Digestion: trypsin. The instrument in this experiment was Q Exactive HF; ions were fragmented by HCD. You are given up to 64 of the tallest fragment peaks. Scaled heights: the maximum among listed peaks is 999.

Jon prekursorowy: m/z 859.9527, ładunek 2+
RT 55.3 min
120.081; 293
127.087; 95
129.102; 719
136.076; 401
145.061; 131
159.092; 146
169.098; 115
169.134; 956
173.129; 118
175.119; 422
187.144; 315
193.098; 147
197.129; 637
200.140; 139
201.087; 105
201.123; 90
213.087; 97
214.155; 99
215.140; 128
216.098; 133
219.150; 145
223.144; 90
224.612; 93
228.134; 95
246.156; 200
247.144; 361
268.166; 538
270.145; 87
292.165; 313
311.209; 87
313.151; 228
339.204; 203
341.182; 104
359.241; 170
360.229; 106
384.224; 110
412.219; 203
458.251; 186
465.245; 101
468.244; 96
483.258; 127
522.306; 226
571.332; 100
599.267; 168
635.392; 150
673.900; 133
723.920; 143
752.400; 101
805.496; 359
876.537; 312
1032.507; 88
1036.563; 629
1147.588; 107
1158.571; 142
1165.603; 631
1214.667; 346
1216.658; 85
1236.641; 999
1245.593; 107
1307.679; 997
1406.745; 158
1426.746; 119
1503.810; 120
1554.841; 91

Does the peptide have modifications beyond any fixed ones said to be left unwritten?
Yes. Present: carbamidomethylation on C9.

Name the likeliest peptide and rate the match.
  SGAPVAAEC[Carbamidomethyl]AGLLYLAR | 99%

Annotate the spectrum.
175.119 y1
246.156 y2
359.241 y3
522.306 y4
635.392 y5
805.496 y7
876.537 y8
1036.563 y9
1165.603 y10
1236.641 y11
1307.679 y12
1406.745 y13
1503.810 y14
752.400 y14^2+
145.061 b2
216.098 b3
313.151 b4
412.219 b5
483.258 b6
1147.588 y10-18
465.245 b6-18
384.224 a5
169.098 internal AP
169.134 internal PV-28
197.129 internal PV
201.087 internal AE
268.166 internal APV
339.204 internal APVA
468.244 internal PVAAE
136.076 immonium Y